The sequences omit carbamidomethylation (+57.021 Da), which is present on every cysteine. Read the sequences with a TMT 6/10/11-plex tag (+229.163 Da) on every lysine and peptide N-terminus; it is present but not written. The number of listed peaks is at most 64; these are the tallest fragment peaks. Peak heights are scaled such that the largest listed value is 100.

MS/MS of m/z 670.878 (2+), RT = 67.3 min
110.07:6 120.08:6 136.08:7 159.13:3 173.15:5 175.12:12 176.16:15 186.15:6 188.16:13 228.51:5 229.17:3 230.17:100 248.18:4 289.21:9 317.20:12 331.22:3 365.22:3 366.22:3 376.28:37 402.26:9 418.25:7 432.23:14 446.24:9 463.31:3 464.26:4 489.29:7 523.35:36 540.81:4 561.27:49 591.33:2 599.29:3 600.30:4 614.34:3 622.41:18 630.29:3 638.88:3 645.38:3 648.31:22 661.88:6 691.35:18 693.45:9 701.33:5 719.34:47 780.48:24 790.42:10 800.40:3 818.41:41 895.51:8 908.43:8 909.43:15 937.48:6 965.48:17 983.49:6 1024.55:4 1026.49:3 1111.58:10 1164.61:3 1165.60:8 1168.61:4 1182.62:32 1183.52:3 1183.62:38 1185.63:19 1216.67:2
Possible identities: {"SEDSAVFK": "near certain"}
Modified residues: only the fixed ones | Monoisotopic mass: 1339.7389 Da | Intensity explained: 63% | Cleavages seen: 7 of 7 | From protein: Fatty acid synthase subunit beta (FAS1, P07149) | Location: 1121-1128 | Taxon: Saccharomyces cerevisiae | Neutral mass: 1339.741 Da | Termini: one end was not made by the enzyme
Labelled peaks:
110.07 6 ?
120.08 6 immonium F
136.08 7 ?
159.13 3 ?
173.15 5 ?
175.12 12 ?
176.16 15 ?
186.15 6 ?
188.16 13 ?
228.51 5 ?
229.17 3 ?
230.17 100 intact tag
248.18 4 ?
289.21 9 a1
317.20 12 b1
331.22 3 ?
365.22 3 ?
366.22 3 ?
376.28 37 y1
402.26 9 ?
418.25 7 a2
432.23 14 ?
446.24 9 b2
463.31 3 ?
464.26 4 ?
489.29 7 ?
523.35 36 y2
540.81 4 ?
561.27 49 b3
591.33 2 ?
599.29 3 ?
600.30 4 ?
614.34 3 ?
622.41 18 y3
630.29 3 b4-H2O
638.88 3 ?
645.38 3 ?
648.31 22 b4
661.88 6 precursor-H2O^2
691.35 18 a5
693.45 9 y4
701.33 5 b5-H2O
719.34 47 b5
780.48 24 y5
790.42 10 a6
800.40 3 b6-H2O
818.41 41 b6
895.51 8 y6
908.43 8 ?
909.43 15 ?
937.48 6 a7
965.48 17 b7
983.49 6 ?
1024.55 4 y7
1026.49 3 ?
1111.58 10 ?
1164.61 3 ?
1165.60 8 ?
1168.61 4 ?
1182.62 32 ?
1183.52 3 ?
1183.62 38 ?
1185.63 19 ?
1216.67 2 ?

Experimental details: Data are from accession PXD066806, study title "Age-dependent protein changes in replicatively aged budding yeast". The sample was sourced from Saccharomyces cerevisiae. Conditions of this sample: strain: BY4743 (diploid); material: isolated nuclei. The protease here was trypsin. Run on Q Exactive.